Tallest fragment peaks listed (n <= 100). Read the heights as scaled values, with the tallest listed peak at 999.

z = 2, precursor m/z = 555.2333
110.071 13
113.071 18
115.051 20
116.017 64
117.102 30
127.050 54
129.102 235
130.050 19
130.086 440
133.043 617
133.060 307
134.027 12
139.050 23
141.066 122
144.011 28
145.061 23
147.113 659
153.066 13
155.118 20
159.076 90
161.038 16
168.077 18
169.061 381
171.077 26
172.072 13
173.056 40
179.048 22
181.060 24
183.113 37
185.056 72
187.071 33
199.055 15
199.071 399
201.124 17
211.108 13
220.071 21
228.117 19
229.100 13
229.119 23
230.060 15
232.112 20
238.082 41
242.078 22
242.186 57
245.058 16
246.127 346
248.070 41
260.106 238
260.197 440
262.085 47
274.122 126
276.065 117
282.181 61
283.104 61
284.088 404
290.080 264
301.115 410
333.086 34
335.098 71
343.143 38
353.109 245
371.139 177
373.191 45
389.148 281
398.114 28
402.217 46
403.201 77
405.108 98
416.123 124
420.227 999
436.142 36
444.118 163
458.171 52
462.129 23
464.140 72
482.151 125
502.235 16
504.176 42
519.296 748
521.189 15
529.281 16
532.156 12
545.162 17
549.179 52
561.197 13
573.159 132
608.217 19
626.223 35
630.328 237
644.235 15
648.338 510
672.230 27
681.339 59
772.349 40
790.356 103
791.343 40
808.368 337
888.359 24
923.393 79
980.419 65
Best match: EGDC(+57.02)EVC(+57.02)IK
P(correct): 99%
Next best: none found
Mods: carbamidomethylation on C4 and carbamidomethylation on C7; Formula: C43H72N12O18S2; Mass error: -0.8 ppm; Matched intensity: 74%; Cleavages seen: 8 of 8; Measured neutral mass: 1108.452 Da; Residues the ladder does not order: none
Peak labels:
129.10 y1-H2O
130.09 y1-NH3
133.04 imm. C(cam)
145.06 int(GD-CO)
147.11 y1
159.08 a2
169.06 b2-H2O
173.06 int(GD)
187.07 b2
201.12 int(EV-CO)
211.11 int(EV-H2O)
229.12 int(EV)
232.11 int(VC(+57.02)-CO)
242.19 y2-H2O
246.13 int(C(+57.02)I-CO)
248.07 int(DC(+57.02)-CO)
260.11 int(VC(+57.02))
260.20 y2
262.09 int(C(+57.02)E-CO)
274.12 int(C(+57.02)I)
276.07 int(DC(+57.02))
284.09 b3-H2O
290.08 int(C(+57.02)E)
333.09 int(GDC(+57.02))
371.14 int(C(+57.02)EV-H2O)
373.19 int(VC(+57.02)I)
389.15 int(C(+57.02)EV)
402.22 y3-H2O
403.20 y3-NH3
405.11 int(DC(+57.02)E)
420.23 y3
444.12 b4-H2O
462.13 b4
502.24 int(EVC(+57.02)I)
504.18 int(DC(+57.02)EV)
519.30 y4
549.18 int(C(+57.02)EVC(+57.02))
573.16 b5-H2O
630.33 y5-H2O
648.34 y5
672.23 b6-H2O
790.36 y6-H2O
791.34 y6-NH3
808.37 y6
923.39 y7
980.42 y8

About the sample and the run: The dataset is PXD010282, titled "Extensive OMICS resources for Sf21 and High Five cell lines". The study covers Spodoptera frugiperda and Trichoplusia ni. Enzyme: trypsin. The peak lists were processed by MaxQuant, which moves fragments of known charge to their 1+ m/z.